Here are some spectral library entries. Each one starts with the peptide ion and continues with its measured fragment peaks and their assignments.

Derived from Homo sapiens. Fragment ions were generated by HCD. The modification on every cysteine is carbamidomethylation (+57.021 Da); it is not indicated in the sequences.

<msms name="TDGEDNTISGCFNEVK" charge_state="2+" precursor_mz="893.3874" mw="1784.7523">
<mz_values>127.09 129.10 130.09 136.08 144.08 147.11 155.08 169.13 171.08 173.13 175.12 187.07 189.09 201.12 216.10 217.08 226.12 231.11 244.09 246.18 248.14 258.12 272.17 274.10 276.13 302.10 313.11 357.21 386.18 387.17 436.18 489.26 518.17 533.28 544.27 547.22 564.24 614.20 615.19 636.34 679.27 683.38 697.24 698.23 715.25 853.38 865.35 923.40 940.42 943.41 966.40 984.50 985.50 1028.56 1053.51 1068.50 1095.45 1154.56 1225.64 1268.60 1269.60 1383.61 1493.63 1515.72</mz_values>
<intensity_values>6 19 11 11 5 18 6 6 17 10 22 14 6 11 5 21 10 13 7 12 6 6 23 17 6 15 5 6 5 21 6 16 5 17 11 13 7 6 5 12 15 11 5 16 11 31 13 11 100 6 11 5 6 15 36 12 14 16 13 5 6 16 5 15</intensity_values>
<annotation>"" "y1-H2O" "y1-NH3" "" "" "y1" "" "" "" "internal IS-CO" "" "internal GE" "a2" "internal IS" "internal NT" "b2" "" "" "internal NE" "y2" "" "" "" "b3" "" "internal DGE" "" "y3-H2O" "" "" "" "y4" "b5" "" "" "" "" "b6-H2O" "b6-NH3" "y5" "" "" "" "" "b7-H2O" "y7" "" "y8-NH3" "y8" "" "" "" "" "" "y9" "" "" "y10" "" "y11" "y11 isotope" "y12" "" ""</annotation>
</msms>
Posterior probability: 99%

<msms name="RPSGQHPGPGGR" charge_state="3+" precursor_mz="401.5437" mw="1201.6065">
<mz_values>110.07 112.09 115.09 116.07 127.07 127.09 128.07 129.10 141.10 155.08 157.10 158.09 175.12 178.09 185.09 193.61 197.83 197.84 211.11 211.14 223.11 226.12 226.16 233.13 239.15 240.13 270.65 282.66 289.16 300.20 303.18 309.66 315.20 318.17 332.17 352.72 354.21 369.19 386.21 398.21 409.21 415.24 426.21 432.22 443.24 448.24 498.28 509.25 516.35 523.26 523.76 526.27 540.29 560.80 569.28 617.40 618.31 635.34 646.31 663.33 670.33 704.43 767.38 895.47</mz_values>
<intensity_values>89 4 7 4 4 8 5 85 4 20 9 5 20 4 7 15 12 4 7 4 4 18 6 36 4 7 54 8 7 5 8 8 7 16 13 4 5 4 51 9 6 9 4 5 82 6 27 5 9 4 6 82 100 22 6 16 12 54 5 61 5 25 40 9</intensity_values>
<annotation>"imm. H" "imm. R-NH3" "" "" "" "internal PG-CO" "" "" "" "internal PG" "internal PS-CO" "y1-NH3" "y1" "" "internal PS" "y4²⁺" "" "" "" "" "" "" "" "" "" "" "y6²⁺" "" "y3" "" "" "" "" "" "b6²⁺" "" "" "y4-NH3" "y4" "b4" "b8²⁺" "" "y5-NH3" "" "y5" "" "a5" "b5-NH3" "" "y6-NH3" "y11²⁺" "b5" "y6" "" "" "" "" "a6" "b6-NH3" "b6" "" "" "" ""</annotation>
</msms>
Posterior probability: 99%

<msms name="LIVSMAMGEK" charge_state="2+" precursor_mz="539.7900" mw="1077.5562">
<mz_values>110.07 120.08 129.10 130.09 136.08 143.12 147.11 159.11 173.13 175.12 182.13 183.11 185.17 187.11 199.18 200.14 201.12 203.09 205.10 210.08 213.16 214.12 219.08 227.18 240.14 258.15 276.16 284.01 290.12 299.06 300.14 301.06 318.15 326.25 333.18 350.99 352.98 389.19 418.04 464.22 529.81 535.26 550.30 589.21 646.38 655.38 663.34 666.30 686.37 735.32 746.38 753.33 834.39 849.49 852.40 854.40 931.51 965.49 966.51</mz_values>
<intensity_values>1 8 6 2 2 2 5 1 1 3 1 1 4 4 91 2 2 2 1 11 1 1 1 42 1 2 3 1 4 2 3 4 1 2 18 3 4 5 1 16 1 14 1 1 1 1 1 12 1 1 1 51 5 3 100 6 1 5 3</intensity_values>
<annotation>"" "" "y1-H2O" "y1-NH3" "" "" "y1" "internal VS-CO" "" "" "" "" "internal IV-CO" "internal VS" "a2" "" "" "internal MA" "" "" "internal IV" "" "internal SM" "b2" "" "y2-H2O" "y2" "" "internal SMA" "" "internal VSM-H2O" "" "internal VSM" "b3" "y3" "" "" "internal VSMA" "" "y4" "" "y5" "" "" "" "" "" "y6" "" "y7-H2O" "" "y7" "y8-H2O" "" "y8" "" "" "y9" ""</annotation>
</msms>
Posterior probability: 99%